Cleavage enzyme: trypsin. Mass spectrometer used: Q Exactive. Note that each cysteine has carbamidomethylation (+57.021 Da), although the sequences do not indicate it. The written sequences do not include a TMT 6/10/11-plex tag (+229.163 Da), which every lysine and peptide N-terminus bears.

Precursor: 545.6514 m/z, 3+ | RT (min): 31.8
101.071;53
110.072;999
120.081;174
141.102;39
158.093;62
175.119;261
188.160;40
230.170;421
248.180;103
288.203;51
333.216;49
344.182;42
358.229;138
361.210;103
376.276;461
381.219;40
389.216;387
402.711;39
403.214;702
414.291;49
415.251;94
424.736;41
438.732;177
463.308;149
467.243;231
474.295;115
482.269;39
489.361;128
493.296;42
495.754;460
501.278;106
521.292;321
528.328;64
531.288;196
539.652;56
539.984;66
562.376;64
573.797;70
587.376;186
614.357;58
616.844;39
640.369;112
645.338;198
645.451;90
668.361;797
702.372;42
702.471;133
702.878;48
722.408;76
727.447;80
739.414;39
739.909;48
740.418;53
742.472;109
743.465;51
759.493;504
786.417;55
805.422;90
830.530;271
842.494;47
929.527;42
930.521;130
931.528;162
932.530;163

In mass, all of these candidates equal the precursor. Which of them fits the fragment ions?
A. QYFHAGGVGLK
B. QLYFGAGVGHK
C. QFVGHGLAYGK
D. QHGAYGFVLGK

Candidate A.

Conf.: firm
Peaks accounted for: 101.071 Imm-Q | 110.072 Imm-H | 120.081 Imm-F | 230.170 cleaved tag | 358.229 b1 | 376.276 y1 | 403.214 b4 2+ | 438.732 b5 2+ | 467.243 b6 2+ | 489.361 y2 | 493.296 a2 | 495.754 b7 2+ | 521.292 b2 | 539.652 precursor-H2O 3+ | 539.984 precursor-H2O 3+ isotope | 573.797 b9 2+ | 640.369 a3 | 645.451 y4 | 668.361 b3 | 702.471 y5 | 742.472 y6-NH3 | 759.493 y6 | 805.422 b4 | 830.530 y7